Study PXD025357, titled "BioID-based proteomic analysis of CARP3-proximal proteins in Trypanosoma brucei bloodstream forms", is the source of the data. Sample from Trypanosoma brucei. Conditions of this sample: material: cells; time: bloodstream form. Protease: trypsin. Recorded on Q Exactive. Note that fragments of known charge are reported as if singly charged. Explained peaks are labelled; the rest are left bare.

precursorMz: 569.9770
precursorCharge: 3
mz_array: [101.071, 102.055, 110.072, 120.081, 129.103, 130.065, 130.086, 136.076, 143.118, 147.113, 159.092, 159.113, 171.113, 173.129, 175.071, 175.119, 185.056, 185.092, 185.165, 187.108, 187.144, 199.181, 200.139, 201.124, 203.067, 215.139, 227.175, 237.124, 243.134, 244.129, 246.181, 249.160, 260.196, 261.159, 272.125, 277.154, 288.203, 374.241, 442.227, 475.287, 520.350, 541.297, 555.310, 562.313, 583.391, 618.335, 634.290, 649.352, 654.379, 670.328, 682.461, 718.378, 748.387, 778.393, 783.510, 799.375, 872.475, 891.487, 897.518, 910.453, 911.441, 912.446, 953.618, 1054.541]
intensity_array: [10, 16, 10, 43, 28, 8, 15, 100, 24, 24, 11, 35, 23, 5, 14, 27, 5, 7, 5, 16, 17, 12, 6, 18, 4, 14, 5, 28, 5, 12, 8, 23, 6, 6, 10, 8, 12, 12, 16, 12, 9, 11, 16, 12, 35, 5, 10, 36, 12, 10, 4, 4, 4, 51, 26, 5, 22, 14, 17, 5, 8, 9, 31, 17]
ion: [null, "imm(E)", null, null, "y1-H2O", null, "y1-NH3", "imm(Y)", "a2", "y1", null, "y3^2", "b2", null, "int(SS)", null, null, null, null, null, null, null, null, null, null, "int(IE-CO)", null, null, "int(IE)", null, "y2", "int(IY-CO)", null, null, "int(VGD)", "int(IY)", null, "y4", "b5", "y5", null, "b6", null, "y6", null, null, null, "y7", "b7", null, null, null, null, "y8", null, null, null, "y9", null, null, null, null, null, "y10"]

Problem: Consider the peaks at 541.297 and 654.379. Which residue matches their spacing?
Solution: It works out to 113.082, which fits leucine or isoleucine (L/I) (residue mass 113.084).

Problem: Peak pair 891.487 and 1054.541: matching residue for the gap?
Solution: The observed gap, 163.054, agrees with the residue mass of tyrosine (Y), 163.063.

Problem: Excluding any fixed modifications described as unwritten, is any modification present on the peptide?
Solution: Modifications to report: none.

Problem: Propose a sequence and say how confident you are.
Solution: VAVGDVIYIESSTGAVK
Probability: 0.99
Next best: n/a

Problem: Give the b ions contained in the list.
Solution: b2, b5, b6 and b7.